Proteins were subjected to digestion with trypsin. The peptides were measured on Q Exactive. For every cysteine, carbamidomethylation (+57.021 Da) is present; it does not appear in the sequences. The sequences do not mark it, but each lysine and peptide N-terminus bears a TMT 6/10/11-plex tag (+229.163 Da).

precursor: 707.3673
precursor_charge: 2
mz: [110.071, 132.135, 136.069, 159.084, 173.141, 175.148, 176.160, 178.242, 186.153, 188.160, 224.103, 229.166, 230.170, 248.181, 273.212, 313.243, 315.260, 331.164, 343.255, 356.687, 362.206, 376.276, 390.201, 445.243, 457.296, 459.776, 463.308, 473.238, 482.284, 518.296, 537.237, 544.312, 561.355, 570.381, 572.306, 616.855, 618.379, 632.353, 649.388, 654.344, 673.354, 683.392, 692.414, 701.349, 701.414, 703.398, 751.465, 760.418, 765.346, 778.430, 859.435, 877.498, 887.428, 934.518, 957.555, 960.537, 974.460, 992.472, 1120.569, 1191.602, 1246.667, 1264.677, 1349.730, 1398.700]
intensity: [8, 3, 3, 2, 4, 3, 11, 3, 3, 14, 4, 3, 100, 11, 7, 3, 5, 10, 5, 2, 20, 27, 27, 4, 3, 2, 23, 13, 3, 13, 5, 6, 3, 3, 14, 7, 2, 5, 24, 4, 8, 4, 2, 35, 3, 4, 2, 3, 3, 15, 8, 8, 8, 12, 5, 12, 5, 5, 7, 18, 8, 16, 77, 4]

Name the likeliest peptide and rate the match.
CM(+15.99)VEWSK (almost certain)

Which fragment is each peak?
tag ion	230.170
a1	362.206
y1	376.276
b1	390.201
y2	463.308
b2-CH4SO	473.238
b2	537.237
b3-CH4SO	572.306
y3	649.388
b4-CH4SO	701.349
y4-H2O	760.418
b4	765.346
y4	778.430
y5	877.498
b5-CH4SO	887.428
y6-CH4SO	960.537
b6-CH4SO	974.460

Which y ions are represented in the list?
y1, y2, y3, y4 and y5.

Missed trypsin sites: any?
No missed cleavages.

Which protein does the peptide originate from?
Brefeldin A-inhibited guanine nucleotide-exchange protein 1 (ARFGEF1, Q9Y6D6), residues 622 to 628 (other genes whose proteins hold it: 1).

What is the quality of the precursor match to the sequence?
Error in ppm: +0.2 (calculated m/z 707.3672).